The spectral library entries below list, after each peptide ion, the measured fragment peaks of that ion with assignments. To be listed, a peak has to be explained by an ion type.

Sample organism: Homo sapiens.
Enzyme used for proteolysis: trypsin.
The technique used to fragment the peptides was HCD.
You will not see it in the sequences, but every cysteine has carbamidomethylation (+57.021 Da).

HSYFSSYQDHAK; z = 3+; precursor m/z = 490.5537
110.072	530	imm H
120.081	455	imm F
129.102	58	y_1-H2O
130.086	55	y_1-NH3
136.076	999	imm Y
147.113	59	y_1
178.108	15	y_3^2
197.104	19	a_2
200.138	18	y_2-H2O
207.087	49	b_2-H2O
209.103	212	internal-HA
218.150	115	y_2
223.108	301	internal-SY-CO
225.098	469	b_2
251.102	67	internal-SY
253.093	129	internal-DH
283.144	53	internal-YF-CO
290.648	15	y_5-H2O^2
291.138	62	y_5-NH3^2
292.129	20	internal-YQ
302.627	47	b_5-H2O^2
311.138	20	internal-YF
324.130	101	internal-DHA
337.199	53	y_3-H2O
355.208	322	y_3
370.151	116	b_3-H2O
388.161	383	b_3
398.168	16	internal-SYF
470.236	228	y_4
507.236	94	a_4
517.219	63	b_4-H2O
535.230	272	b_4
544.215	57	internal-YQDH
580.287	127	y_5-H2O
581.271	270	y_5-NH3
598.295	220	y_5
604.251	243	b_5-H2O
622.264	50	b_5
653.273	17	b_11-H2O^2
691.281	246	b_6-H2O
709.295	93	b_6
743.347	20	y_6-H2O
761.359	119	y_6
848.389	81	y_7
935.420	91	y_8
1082.496	17	y_9
Match confidence: almost certain

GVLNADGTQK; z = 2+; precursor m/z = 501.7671
101.072	102	imm Q
129.103	999	a_2
130.087	101	y_1-NH3
147.114	161	y_1
157.098	336	b_2
158.094	28	internal-NA-CO
159.077	15	internal-GT
186.089	39	internal-NA
200.141	45	internal-LN-CO
228.136	205	internal-LN
257.162	43	y_2-H2O
258.146	76	y_2-NH3
270.182	64	b_3
275.173	85	y_2
299.173	26	internal-LNA
376.221	50	y_3
415.205	15	y_8-NH3^2
415.232	44	y_4-H2O
423.722	25	y_8^2
433.242	239	y_4
492.765	53	precursor-H2O^2
548.271	240	y_5
601.300	33	y_6-H2O
619.309	421	y_6
715.341	53	y_7-H2O
716.326	143	y_7-NH3
733.352	713	y_7
828.424	43	y_8-H2O
829.413	72	y_8-NH3
846.436	412	y_8
Match confidence: almost certain

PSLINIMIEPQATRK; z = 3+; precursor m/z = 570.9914
129.103	21	y_1-H2O
157.097	62	a_2
167.082	57	b_2-H2O
173.129	15	internal-SL-CO
185.092	88	b_2
198.124	14	internal-PQ-CO
200.139	51	internal-IN-CO
201.124	27	internal-SL
215.139	24	internal-IE-CO
217.137	57	internal-IM-CO
226.119	55	internal-PQ
228.134	102	internal-IN
243.134	42	internal-IE
245.132	54	internal-IM
280.166	94	b_3-H2O
293.669	15	y_5-NH3^2
297.156	18	internal-PQA
298.176	113	b_3
303.214	13	y_2
341.219	79	internal-LIN
350.709	417	y_6^2
359.175	51	internal-NIM
374.174	29	internal-MIE
383.267	53	a_4
404.262	38	y_3
406.225	113	y_7-H2O^2
411.261	77	b_4
415.231	18	y_7^2
428.250	20	internal-SLIN
471.772	14	y_8^2
472.260	44	internal-INIM
475.302	146	y_4
507.293	23	b_5-H2O
508.278	105	b_5-NH3
525.304	225	b_5
537.290	39	y_9^2
554.305	32	internal-PQATR
585.344	25	y_5-H2O
586.334	34	y_5-NH3
593.837	17	y_10^2
603.357	137	y_5
610.394	51	a_6
620.378	32	b_6-H2O
621.366	80	b_6-NH3
638.388	419	b_6
650.856	44	y_11^2
682.401	20	y_6-H2O
683.382	61	y_6-NH3
700.410	999	y_6
707.398	30	y_12^2
741.434	22	a_7
751.419	26	b_7-H2O
752.403	100	b_7-NH3
763.942	22	y_13^2
769.428	185	b_7
807.457	34	y_14^2
811.443	72	y_7-H2O
829.453	266	y_7
865.490	16	b_8-NH3
882.516	37	b_8
924.535	16	y_8-H2O
925.517	17	y_8-NH3
942.537	247	y_8
1011.557	18	b_9
1055.560	13	y_9-H2O
1073.579	142	y_9
1186.660	24	y_10
1300.704	25	y_11
Match confidence: almost certain